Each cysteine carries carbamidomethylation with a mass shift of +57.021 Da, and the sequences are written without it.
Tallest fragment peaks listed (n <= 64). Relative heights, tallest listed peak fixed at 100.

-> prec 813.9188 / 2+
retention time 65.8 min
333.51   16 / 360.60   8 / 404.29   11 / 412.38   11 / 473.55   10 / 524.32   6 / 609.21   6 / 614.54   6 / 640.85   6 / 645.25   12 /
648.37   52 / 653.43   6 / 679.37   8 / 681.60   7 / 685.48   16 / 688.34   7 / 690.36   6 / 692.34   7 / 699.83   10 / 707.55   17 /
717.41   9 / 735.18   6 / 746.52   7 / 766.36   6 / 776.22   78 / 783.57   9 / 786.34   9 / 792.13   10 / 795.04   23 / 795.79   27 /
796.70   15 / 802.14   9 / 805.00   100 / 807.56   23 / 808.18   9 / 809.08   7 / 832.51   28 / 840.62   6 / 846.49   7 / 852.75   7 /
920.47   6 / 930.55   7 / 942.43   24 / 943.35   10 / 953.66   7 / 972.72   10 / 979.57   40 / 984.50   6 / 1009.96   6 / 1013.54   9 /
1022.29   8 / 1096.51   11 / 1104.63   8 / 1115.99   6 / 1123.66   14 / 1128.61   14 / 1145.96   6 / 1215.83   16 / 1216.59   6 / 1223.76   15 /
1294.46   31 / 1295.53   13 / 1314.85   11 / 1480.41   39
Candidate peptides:
* GAALVSDAFFPFAWK - 0.99
Modified residues: none
Chemical formula: C81H111N17O19
Mass error: -0.7 ppm
Bonds covered: 9 of 14
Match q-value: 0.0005
Peak labels: y2 at 333.51, y3 at 404.29, y5 at 648.37, y7 at 942.43, y8 at 1013.54, y9 at 1128.61, y10 at 1215.83, y11 at 1314.85, b5 at 412.38, b7 at 614.54, b8 at 685.48, b9 at 832.51, b10 at 979.57, b12 at 1223.76, b13 at 1294.46, prec-H2O++ at 805.00, y7 isotope at 943.35, b13 isotope at 1295.53

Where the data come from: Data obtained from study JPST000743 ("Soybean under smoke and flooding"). Sample conditions: organism: Glycine max. Digestion was done with trypsin. The instrument in this experiment was LTQ Orbitrap. The fragment scans are low resolution (about ±0.5 m/z).